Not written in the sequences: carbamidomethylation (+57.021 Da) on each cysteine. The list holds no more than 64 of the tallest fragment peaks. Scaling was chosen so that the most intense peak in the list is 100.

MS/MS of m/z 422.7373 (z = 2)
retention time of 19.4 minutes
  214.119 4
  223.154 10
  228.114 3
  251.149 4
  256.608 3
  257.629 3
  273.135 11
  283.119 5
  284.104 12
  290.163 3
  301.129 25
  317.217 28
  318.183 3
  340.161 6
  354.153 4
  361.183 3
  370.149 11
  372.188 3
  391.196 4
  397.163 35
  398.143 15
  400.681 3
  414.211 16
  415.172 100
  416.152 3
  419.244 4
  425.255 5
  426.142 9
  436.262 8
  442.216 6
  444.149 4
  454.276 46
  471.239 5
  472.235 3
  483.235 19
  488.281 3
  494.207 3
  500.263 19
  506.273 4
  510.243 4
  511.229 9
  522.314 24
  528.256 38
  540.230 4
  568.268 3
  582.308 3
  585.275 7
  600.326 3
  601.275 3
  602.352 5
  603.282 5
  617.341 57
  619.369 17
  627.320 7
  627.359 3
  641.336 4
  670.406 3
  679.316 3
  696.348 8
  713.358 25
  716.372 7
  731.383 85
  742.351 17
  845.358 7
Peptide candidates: {"INYHIGK": "about even", "LNYHIGK": "about even"}
Leucine and isoleucine cannot be told apart here.
Peak annotations for the first candidate: {"y3 +IGK": 317.217, "y4 +H": 454.276, "y5 +Y": 617.341, "y6 +N": 731.383, "b3 +INY": 391.196, "b4 +H": 528.256, "b5 +I": 641.336, "b4-H2O": 510.243, "b4-NH3": 511.229, "a4": 500.263, "internal-YHI": 414.211, "internal-NYH": 415.172}

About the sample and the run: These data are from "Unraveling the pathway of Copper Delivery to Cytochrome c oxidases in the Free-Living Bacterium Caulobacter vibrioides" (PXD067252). Organism: Caulobacter vibrioides NA1000. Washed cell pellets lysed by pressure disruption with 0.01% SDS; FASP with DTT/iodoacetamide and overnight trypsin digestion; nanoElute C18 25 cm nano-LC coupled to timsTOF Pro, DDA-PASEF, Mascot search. Sample conditions: strain: NA1000; material: whole cells. Digestion was done with trypsin. Mass spectrometer used: timsTOF Pro.